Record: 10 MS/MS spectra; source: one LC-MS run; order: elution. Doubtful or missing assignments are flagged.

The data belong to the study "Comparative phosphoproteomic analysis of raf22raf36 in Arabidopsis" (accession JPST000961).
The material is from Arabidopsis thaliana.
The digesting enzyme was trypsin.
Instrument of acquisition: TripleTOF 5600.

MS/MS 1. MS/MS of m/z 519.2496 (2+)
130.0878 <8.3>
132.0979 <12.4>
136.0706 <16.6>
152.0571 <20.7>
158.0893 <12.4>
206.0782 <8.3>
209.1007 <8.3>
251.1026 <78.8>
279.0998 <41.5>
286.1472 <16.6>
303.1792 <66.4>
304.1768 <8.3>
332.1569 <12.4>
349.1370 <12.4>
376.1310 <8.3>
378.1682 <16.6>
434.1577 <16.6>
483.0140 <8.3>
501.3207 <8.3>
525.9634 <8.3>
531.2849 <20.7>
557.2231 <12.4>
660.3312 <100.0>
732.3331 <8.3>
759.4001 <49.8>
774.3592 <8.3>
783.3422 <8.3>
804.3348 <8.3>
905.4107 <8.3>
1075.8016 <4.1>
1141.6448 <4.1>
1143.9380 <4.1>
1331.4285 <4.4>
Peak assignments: y2 +QR = 303.1792 | y4 +ID = 531.2849 | y5 +E = 660.3312 | y6 +V = 759.4001 | b2 +DY = 279.0998 | b3 +V = 378.1682 | y1-NH3 = 158.0893 | y2-NH3 = 286.1472 | a2 = 251.1026
Assignment: DYVEIDQR
Match probability: 0.99
Other contenders: n/a
Modified residues: none | From protein: GDP-mannose 4,6 dehydratase 2 (MUR1, P93031) | Residues whose order the peaks leave open: D1-Y2, I5-D6, Q7-R8

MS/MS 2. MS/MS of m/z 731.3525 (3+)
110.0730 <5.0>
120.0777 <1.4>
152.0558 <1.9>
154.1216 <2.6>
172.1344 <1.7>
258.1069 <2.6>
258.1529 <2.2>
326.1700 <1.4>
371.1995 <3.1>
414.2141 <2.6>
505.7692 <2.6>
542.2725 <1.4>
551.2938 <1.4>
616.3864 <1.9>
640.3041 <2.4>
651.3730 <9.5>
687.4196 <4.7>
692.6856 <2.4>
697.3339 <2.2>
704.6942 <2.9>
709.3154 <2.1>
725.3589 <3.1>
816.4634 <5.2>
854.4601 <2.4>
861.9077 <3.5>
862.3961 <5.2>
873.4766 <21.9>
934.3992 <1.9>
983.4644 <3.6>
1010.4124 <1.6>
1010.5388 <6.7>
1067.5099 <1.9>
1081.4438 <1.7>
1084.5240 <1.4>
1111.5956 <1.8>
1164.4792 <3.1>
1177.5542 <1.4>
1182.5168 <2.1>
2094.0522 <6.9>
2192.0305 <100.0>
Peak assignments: y5 = 616.3864 | y6 +A = 687.4196 | y7 +E = 816.4634 | y8 +G = 873.4766 | y9 +H = 1010.5388 | y9²⁺ = 505.7692 | y10 +T = 1111.5956 | b2 +TR = 258.1529 | b9 = 1081.4438 | b10 +T = 1182.5168 | b4-H3PO4 = 414.2141 | b6-H3PO4 = 640.3041 | b8-H2O = 934.3992 | b9-H3PO4 = 983.4644 | b10-H3PO4 = 1084.5240 | b10-H2O = 1164.4792 | precursor-H2O³⁺ = 725.3589 | precursor = 2192.0305 | immonium H = 110.0730
Assignment: TRSS(+79.97)PELTETHGEALLQSR
Match probability: 0.75
Other contenders: TRS(+79.97)SPELTETHGEALLQSR (0.20)

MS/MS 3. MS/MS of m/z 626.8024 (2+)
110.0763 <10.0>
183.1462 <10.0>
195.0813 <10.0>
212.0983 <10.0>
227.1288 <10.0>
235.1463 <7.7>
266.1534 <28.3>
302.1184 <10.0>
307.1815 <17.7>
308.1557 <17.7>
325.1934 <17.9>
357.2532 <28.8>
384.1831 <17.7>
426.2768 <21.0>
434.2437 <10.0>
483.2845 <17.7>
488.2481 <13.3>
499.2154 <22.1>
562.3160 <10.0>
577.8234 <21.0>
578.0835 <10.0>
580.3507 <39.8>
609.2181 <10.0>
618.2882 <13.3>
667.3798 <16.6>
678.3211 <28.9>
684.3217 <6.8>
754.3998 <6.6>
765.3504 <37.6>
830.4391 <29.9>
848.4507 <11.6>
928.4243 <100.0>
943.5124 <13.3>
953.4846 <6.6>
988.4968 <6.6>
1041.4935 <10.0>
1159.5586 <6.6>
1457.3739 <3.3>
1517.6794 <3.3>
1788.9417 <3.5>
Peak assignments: y3 +PIK = 357.2532 | y6 +PGS(+79.97) = 678.3211 | y7 +S = 765.3504 | y8 +Y = 928.4243 | y9 +I = 1041.4935 | b3 +NPI = 325.1934 | b4 +Y = 488.2481 | y4-H3PO4 = 426.2768 | y5-H3PO4 = 483.2845 | y6-H3PO4 = 580.3507 | y7-H3PO4 = 667.3798 | y8-H3PO4 = 830.4391 | y9-H3PO4 = 943.5124 | b3-H2O = 307.1815 | b3-NH3 = 308.1557 | precursor-H3PO4²⁺ = 577.8234 | precursor-NH3²⁺ = 618.2882
Assignment: NPIYSPGS(+79.97)PIK
Match probability: 0.99
Other contenders: n/a
Modified residues: phosphorylation on S8 | From protein: Trafficking protein particle complex subunit (At1g51160, A0A384KVJ5) | Residues whose order the peaks leave open: N1-P2, P6-S8, P9-K11

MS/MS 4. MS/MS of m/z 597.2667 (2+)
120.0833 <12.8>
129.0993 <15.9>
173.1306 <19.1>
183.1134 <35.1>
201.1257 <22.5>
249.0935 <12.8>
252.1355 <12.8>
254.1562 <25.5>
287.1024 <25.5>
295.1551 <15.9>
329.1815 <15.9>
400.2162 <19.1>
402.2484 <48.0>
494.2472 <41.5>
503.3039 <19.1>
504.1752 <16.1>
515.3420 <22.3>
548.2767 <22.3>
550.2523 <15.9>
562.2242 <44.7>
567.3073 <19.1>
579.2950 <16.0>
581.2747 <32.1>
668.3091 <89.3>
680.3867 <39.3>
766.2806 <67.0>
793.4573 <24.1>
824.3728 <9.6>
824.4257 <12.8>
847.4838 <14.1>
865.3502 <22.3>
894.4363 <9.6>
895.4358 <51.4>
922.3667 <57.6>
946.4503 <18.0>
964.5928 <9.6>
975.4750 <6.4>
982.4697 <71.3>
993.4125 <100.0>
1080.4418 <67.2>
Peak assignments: y6 = 766.2806 | y7 +V = 865.3502 | y8 +G = 922.3667 | y9 +A = 993.4125 | y10 +S = 1080.4418 | b2 +IS = 201.1257 | b4 +AG = 329.1815 | y4-H3PO4 = 494.2472 | y5-H3PO4 = 581.2747 | y6-H3PO4 = 668.3091 | y9-H3PO4 = 895.4358 | y10-H3PO4 = 982.4697 | b2-H2O = 183.1134 | a2 = 173.1306 | precursor-H3PO4²⁺ = 548.2767 | immonium F = 120.0833
Assignment: ISAGVSSMS(+79.97)FK
Match probability: 0.90
Other contenders: ISAGVSS(+79.97)MSFK (0.10)
Modified residues: phosphorylation on S9 | Residues whose order the peaks leave open: S6-K11

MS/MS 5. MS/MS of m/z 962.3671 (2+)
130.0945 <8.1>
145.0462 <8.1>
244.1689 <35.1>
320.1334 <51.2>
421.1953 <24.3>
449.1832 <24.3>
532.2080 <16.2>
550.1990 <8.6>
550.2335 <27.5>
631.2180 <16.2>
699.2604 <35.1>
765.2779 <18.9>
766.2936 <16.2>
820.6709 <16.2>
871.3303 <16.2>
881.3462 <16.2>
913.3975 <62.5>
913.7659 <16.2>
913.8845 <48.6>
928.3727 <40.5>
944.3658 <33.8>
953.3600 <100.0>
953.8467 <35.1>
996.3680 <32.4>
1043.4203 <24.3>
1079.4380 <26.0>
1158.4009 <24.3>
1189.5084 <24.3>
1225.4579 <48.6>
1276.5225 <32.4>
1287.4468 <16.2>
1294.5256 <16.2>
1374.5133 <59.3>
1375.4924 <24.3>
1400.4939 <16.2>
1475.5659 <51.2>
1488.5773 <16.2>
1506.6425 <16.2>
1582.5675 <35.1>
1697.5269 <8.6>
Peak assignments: y2 +PK = 244.1689 | y6 = 699.2604 | y8 +TQ = 928.3727 | y9 +D = 1043.4203 | y12 +SED = 1374.5133 | y13 +T = 1475.5659 | y15²⁺ +HE = 871.3303 | b3 +(-17.03)-QAH = 320.1334 | b4 +E = 449.1832 | b5 +T = 550.2335 | b7 +SE = 766.2936 | b8 +D = 881.3462 | b9 +D = 996.3680 | b11 +TQ = 1225.4579 | y11-H3PO4 = 1189.5084 | y12-H3PO4 = 1276.5225 | y14-H3PO4 = 1506.6425 | b5-H2O = 532.2080 | b15-H3PO4 = 1582.5675 | precursor-H3PO4²⁺ = 913.3975 | precursor-H2O²⁺ = 953.3600 | precursor-NH3²⁺ = 953.8467
Assignment: (-17.03)-QAHETSEDDTQSSNS(+79.97)PK
Match probability: 0.65
Other contenders: (-17.03)-QAHETSEDDTQSS(+79.97)NSPK (0.15); (-17.03)-QAHETSEDDTQS(+79.97)SNSPK (0.10)

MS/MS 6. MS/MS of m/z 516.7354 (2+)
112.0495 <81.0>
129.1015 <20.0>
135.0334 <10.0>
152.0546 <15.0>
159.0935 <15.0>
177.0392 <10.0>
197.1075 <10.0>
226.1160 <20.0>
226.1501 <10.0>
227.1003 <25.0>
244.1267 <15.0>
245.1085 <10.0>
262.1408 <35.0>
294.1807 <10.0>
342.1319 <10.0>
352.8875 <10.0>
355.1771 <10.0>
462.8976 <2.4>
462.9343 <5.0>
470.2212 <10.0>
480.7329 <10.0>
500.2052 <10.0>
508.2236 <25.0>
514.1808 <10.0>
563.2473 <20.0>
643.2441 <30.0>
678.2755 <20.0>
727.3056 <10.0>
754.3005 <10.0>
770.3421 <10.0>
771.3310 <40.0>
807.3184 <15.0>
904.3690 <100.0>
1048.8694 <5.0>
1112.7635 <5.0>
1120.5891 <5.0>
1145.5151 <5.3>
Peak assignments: y2 +DK = 262.1408 | y4 +WD = 563.2473 | y5 +D = 678.2755 | y6 +E = 807.3184 | y7 +P = 904.3690 | b4 = 470.2212 | b6 +WD = 771.3310 | y1-H2O = 129.1015 | y2-H2O = 244.1267 | b4-NH3²⁺ = 227.1003 | b6-NH3 = 754.3005 | precursor-NH3²⁺ = 508.2236 | internal-PED = 342.1319 | immonium W = 159.0935
Assignment: KPEDWDDK
Match probability: 0.99
Other contenders: n/a
Modified residues: none | Residues whose order the peaks leave open: W5-D6, D7-K8

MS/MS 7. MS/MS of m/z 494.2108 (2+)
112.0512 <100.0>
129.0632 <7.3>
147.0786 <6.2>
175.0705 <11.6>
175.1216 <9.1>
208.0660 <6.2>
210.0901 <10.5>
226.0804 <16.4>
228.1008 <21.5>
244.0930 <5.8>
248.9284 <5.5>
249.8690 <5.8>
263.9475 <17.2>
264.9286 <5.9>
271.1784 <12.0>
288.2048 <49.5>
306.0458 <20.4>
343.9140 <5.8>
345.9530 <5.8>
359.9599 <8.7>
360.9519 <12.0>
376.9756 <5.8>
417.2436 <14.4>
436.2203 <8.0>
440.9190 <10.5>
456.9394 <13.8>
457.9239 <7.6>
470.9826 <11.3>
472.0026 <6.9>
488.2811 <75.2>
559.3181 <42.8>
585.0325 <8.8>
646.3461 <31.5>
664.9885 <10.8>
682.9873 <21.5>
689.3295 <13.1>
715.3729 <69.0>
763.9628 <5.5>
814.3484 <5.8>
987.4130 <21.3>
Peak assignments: y2 +IR = 288.2048 | y3 +E = 417.2436 | y4 +A = 488.2811 | y5 +A = 559.3181 | y6 +S = 646.3461 | b2 +SS = 175.0705 | y2-NH3 = 271.1784 | y7-H3PO4 = 715.3729 | b3-H3PO4 = 244.0930 | a2 = 147.0786 | precursor = 987.4130
Assignment: SSS(+79.97)SAAEIR
Match probability: 0.95
Other contenders: n/a
Modified residues: phosphorylation on S3 | From protein: Probable calcium-binding protein CML27 (CML27, Q9LE22) | Residues whose order the peaks leave open: I8-R9

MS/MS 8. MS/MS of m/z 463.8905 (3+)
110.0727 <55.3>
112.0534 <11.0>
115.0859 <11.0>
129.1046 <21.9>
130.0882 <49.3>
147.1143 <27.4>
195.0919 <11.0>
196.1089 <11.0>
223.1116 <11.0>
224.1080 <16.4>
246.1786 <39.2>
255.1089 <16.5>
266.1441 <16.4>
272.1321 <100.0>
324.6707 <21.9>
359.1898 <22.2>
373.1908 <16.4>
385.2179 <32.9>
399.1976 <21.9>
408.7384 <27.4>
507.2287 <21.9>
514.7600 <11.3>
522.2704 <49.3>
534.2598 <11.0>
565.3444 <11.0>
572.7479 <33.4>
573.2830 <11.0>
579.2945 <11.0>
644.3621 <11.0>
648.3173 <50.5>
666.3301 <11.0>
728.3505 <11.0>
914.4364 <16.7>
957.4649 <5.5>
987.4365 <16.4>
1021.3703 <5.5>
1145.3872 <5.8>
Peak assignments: y1 +K = 147.1143 | y2 +V = 246.1786 | y6 = 644.3621 | b2 +RD = 272.1321 | b3 +L = 385.2179 | b4 +H = 522.2704 | b5 +G = 579.2945 | b10²⁺ = 572.7479 | y1-NH3 = 130.0882 | y9-H2O = 987.4365 | b2-NH3 = 255.1089 | b6-H3PO4 = 648.3173 | b6-H3PO4²⁺ = 324.6707 | b7-H3PO4²⁺ = 373.1908 | b11-H3PO4²⁺ = 573.2830 | immonium H = 110.0727
Assignment: RDLHGS(+79.97)PVSDVK
Match probability: 0.95
Other contenders: n/a
Modified residues: phosphorylation on S6 | Residues whose order the peaks leave open: R1-D2, P7-D10

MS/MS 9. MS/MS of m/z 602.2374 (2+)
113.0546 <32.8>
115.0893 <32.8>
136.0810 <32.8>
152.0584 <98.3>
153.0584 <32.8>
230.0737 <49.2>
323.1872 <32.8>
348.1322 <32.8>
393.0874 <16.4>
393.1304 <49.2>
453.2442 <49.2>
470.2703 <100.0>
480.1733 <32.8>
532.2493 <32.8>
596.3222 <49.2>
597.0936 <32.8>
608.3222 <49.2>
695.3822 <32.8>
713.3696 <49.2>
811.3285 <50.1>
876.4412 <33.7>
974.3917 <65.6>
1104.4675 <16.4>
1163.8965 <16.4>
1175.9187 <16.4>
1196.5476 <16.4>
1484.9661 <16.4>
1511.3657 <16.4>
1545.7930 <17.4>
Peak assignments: y4 = 470.2703 | y7 +SSS(+79.97) = 811.3285 | y8 +Y = 974.3917 | b2 +ND = 230.0737 | b4 +YS = 480.1733 | y4-NH3 = 453.2442
Assignment: NDYSSS(+79.97)PPTR
Match probability: 0.60
Other contenders: NDYSS(+79.97)SPPTR (0.20); NDYS(+79.97)SSPPTR (0.05)

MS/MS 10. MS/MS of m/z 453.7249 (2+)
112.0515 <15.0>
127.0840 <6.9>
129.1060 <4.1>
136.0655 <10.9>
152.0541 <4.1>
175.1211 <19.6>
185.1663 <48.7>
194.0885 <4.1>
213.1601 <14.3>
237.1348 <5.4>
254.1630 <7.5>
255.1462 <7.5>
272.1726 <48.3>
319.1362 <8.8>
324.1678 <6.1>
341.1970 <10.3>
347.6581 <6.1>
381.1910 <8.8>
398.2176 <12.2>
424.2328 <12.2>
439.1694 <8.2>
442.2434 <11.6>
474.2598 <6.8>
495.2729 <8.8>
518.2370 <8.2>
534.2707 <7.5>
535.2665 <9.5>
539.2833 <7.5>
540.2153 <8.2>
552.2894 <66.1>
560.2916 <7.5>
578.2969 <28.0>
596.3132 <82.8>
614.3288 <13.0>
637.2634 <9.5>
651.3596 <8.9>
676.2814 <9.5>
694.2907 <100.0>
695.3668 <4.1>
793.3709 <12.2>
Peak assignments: y1 +R = 175.1211 | y2 +P = 272.1726 | y3 +S(+79.97) = 439.1694 | y4 +T = 540.2153 | y5 +P = 637.2634 | y5²⁺ = 319.1362 | y6 +G = 694.2907 | y7 +V = 793.3709 | b2 +LV = 213.1601 | y2-H2O = 254.1630 | y2-NH3 = 255.1462 | y3-H3PO4 = 341.1970 | y4-H3PO4 = 442.2434 | y5-H3PO4 = 539.2833 | y6-H3PO4 = 596.3132 | y6-H2O = 676.2814 | a2 = 185.1663
Assignment: LVGPTS(+79.97)PR
Match probability: 0.99
Other contenders: n/a
Modified residues: phosphorylation on S6 | Residues whose order the peaks leave open: none